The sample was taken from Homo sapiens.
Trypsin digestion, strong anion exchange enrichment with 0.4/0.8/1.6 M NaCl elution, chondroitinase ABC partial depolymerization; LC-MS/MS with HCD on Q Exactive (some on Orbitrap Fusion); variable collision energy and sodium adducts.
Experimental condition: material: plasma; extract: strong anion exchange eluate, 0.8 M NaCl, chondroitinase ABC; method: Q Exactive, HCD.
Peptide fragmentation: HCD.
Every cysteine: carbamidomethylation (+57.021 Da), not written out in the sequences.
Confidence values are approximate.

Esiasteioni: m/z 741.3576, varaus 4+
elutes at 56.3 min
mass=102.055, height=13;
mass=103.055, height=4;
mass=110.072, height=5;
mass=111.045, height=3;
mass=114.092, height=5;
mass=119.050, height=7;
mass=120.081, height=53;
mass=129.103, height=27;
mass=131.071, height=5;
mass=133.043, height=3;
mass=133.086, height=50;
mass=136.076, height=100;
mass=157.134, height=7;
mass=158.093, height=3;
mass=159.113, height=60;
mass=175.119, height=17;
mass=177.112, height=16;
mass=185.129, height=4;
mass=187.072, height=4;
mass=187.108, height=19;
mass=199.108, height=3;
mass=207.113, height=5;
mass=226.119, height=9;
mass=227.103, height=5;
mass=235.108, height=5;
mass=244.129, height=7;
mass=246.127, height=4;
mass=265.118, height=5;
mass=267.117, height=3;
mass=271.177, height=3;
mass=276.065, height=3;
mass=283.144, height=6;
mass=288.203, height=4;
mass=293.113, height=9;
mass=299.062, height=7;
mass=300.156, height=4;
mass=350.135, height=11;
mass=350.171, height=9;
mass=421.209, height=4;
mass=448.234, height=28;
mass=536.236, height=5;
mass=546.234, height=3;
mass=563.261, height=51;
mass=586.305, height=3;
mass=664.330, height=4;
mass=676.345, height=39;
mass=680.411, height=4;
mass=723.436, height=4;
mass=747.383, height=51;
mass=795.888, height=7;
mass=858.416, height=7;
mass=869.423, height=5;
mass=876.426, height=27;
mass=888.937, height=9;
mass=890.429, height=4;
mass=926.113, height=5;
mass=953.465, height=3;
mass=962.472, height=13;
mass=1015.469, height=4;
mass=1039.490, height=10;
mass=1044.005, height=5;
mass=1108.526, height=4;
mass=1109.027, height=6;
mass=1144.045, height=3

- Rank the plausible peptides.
  SVYADKPETTKEQLGEFYEALDCLR, 0.99

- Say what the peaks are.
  {"imm. E": 102.055, "imm. F": 120.081, "imm. C(cam)": 133.043, "imm. Y": 136.076, "internal AL-CO": 157.134, "y1-NH3": 158.093, "a2": 159.113, "y1": 175.119, "internal AL": 185.129, "internal AD": 187.072, "b2": 187.108, "internal PE-CO": 199.108, "internal YA-CO": 207.113, "internal PE": 227.103, "internal YA": 235.108, "internal DK": 244.129, "internal YE-CO": 265.118, "y2-NH3": 271.177, "internal DC": 276.065, "y2": 288.203, "internal YE": 293.113, "internal LGE": 300.156, "internal YAD": 350.135, "b3": 350.171, "b4": 421.209, "y3": 448.234, "b5": 536.236, "y4-NH3": 546.234, "y4": 563.261, "b6": 664.330, "y5": 676.345, "y6": 747.383, "y7-H2O": 858.416, "y7": 876.426, "b16^2": 888.937, "b8": 890.429, "y23^3": 926.113, "b17-H2O^2": 953.465, "b17^2": 962.472, "y8": 1039.490, "b18^2": 1044.005, "b19^2": 1108.526, "b19^2 M+1": 1109.027, "b20^2": 1144.045}

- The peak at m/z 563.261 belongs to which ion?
  What appears at m/z 563.261 is y4, namely the last 4 residues (DCLR), charge 1+.